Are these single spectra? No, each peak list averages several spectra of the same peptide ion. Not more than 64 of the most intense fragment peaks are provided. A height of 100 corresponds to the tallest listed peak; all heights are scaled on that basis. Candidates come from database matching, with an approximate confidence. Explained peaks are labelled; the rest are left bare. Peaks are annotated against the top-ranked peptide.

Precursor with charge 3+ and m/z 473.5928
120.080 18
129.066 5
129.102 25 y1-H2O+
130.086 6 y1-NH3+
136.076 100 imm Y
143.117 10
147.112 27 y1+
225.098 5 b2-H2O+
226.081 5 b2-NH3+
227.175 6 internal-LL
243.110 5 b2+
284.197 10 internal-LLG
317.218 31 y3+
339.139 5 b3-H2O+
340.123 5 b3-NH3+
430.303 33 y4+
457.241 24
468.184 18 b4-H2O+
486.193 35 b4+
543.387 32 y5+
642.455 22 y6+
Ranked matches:
  QNNEYQVLLGIK	almost certain, 99%
Modifications: none; Molecular formula: C63H103N17O20; Intensity explained: 87%; Backbone bonds with an ion: 7 of 11; Organism: Homo sapiens

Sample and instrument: The sample was taken from Homo sapiens. Fragmentation was carried out by HCD.